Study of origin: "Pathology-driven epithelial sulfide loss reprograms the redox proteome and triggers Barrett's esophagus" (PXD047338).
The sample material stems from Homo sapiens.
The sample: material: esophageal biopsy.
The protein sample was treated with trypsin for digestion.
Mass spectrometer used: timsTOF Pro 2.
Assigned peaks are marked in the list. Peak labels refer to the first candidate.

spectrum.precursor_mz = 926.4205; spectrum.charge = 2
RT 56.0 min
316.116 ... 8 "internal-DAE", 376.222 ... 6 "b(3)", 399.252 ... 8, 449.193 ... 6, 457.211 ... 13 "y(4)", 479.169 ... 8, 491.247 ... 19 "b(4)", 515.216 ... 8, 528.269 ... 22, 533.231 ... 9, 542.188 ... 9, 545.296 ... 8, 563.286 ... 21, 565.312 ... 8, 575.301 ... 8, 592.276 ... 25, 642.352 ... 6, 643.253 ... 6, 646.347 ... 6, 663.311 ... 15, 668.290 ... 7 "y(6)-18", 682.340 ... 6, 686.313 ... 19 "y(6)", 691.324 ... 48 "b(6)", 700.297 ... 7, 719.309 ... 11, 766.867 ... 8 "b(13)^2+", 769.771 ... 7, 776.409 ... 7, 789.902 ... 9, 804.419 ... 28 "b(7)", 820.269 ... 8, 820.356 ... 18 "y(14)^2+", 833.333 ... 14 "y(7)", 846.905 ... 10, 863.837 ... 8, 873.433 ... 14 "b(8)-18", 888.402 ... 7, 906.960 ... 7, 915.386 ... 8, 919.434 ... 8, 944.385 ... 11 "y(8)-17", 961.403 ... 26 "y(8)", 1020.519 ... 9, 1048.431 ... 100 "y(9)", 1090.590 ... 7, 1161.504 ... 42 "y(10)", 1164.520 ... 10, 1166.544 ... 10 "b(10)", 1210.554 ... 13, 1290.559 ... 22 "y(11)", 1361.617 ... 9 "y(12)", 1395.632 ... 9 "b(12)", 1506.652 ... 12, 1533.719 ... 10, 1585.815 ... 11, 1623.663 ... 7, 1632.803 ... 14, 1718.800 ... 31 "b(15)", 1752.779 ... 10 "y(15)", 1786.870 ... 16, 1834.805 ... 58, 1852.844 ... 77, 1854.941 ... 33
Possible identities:
1. VLYDAELSQM(ox)QTHVSD, probability 99%
Elemental formula: C78H122N20O30S; Calculated monoisotopic mass: 1850.8356 Da; Mass error: -5.0 ppm; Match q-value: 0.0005; Source protein: Keratin, type II cytoskeletal 4 (KRT4, P19013); Position in protein: 274-289; Species: Homo sapiens; Cleavage: one end was not made by the enzyme; Order taken from the database: Q11-T12, V14-S15